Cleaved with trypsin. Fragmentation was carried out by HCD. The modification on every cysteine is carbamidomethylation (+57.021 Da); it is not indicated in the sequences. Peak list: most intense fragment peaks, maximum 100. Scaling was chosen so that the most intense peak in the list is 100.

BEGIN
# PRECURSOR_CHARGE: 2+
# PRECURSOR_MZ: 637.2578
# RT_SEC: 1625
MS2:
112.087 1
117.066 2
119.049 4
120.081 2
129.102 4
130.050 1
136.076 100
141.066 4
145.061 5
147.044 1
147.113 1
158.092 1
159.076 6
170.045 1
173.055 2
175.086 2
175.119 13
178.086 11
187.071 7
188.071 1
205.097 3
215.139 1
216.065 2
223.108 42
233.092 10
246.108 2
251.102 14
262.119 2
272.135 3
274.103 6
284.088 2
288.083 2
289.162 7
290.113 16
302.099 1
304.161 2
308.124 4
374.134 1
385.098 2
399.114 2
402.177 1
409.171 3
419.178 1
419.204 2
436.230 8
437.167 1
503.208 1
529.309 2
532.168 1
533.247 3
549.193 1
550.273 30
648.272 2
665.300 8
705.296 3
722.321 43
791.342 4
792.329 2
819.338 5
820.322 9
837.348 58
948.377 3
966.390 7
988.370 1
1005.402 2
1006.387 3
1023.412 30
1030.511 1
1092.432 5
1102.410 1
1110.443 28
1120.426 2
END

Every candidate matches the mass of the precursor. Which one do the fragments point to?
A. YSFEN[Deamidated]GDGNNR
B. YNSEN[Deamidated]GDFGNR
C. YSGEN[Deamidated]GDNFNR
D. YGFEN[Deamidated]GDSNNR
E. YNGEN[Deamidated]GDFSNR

Final answer: C, YSGEN[Deamidated]GDNFNR. Matched ions (b and y): 5 for A, 4 for B, 14 for C, 3 for D and 3 for E.

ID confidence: firm
Peak annotations: 175.119 y1, 289.162 y2, 436.230 y3, 550.273 y4, 665.300 y5, 722.321 y6, 837.348 y7, 419.178 y7++, 966.390 y8, 1023.412 y9, 1110.443 y10, 251.102 b2, 308.124 b3, 437.167 b4, 158.092 y1-NH3, 272.135 y2-NH3, 419.204 y3-NH3, 533.247 y4-NH3, 648.272 y5-NH3, 705.296 y6-NH3, 819.338 y7-H2O, 820.322 y7-NH3, 948.377 y8-H2O, 1005.402 y9-H2O, 1006.387 y9-NH3, 503.208 y9-H2O++, 1092.432 y10-H2O, 233.092 b2-H2O, 290.113 b3-H2O, 223.108 a2, 409.171 a4, 117.066 int SG-CO, 145.061 int SG, 159.076 int GE-CO, 173.055 int N[Deamidated]G, 187.071 int GE, 262.119 int NF, 274.103 int SGE, 284.088 int GEN[Deamidated]-H2O, 288.083 int N[Deamidated]GD, 302.099 int GEN[Deamidated], 112.087 immonium R-NH3, 120.081 immonium F, 136.076 immonium Y